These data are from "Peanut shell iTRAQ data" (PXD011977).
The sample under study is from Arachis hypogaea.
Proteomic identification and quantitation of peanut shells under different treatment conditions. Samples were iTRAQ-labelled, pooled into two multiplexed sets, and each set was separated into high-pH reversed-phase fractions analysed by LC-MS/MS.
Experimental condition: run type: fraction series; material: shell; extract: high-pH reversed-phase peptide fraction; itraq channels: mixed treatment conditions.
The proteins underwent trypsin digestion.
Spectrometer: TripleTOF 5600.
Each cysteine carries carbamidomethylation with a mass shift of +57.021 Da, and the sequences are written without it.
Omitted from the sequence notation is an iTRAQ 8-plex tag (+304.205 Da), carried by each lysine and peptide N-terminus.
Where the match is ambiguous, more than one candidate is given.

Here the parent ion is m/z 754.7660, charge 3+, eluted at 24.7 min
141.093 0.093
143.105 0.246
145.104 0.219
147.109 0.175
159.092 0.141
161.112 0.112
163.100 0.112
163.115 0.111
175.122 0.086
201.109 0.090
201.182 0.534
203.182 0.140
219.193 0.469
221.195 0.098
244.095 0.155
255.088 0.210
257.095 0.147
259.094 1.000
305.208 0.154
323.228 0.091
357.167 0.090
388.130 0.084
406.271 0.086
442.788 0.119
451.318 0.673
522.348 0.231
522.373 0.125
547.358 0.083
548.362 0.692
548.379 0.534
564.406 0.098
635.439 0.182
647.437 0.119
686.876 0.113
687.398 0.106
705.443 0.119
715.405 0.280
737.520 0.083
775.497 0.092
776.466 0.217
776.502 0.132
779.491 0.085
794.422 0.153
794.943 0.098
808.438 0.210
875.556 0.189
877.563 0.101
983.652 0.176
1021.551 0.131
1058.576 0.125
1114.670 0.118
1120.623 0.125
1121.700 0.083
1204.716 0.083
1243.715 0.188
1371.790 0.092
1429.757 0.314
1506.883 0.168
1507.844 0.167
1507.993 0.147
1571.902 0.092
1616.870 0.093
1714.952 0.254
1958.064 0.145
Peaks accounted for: 451.318 -> y1 +K | 548.379 -> y2 +P | 647.437 -> y3 +V | 737.520 -> b1 +K | 442.788 -> b2++ +F | 983.652 -> b3 +V | 1114.670 -> b4 +M | 1243.715 -> b5 +E | 715.405 -> b7++ +EG | 808.438 -> b8++ +W | 1714.952 -> b9 +V | 159.092 -> imm W
Peptide call: KFVMEEGWVPK
Conf.: firm
Modifications: only the fixed ones
Theoretical neutral mass: 2261.3010 Da
Explained intensity: 24%
Backbone bonds with an ion: 9 of 10
Precursor neutral mass: 2261.276 Da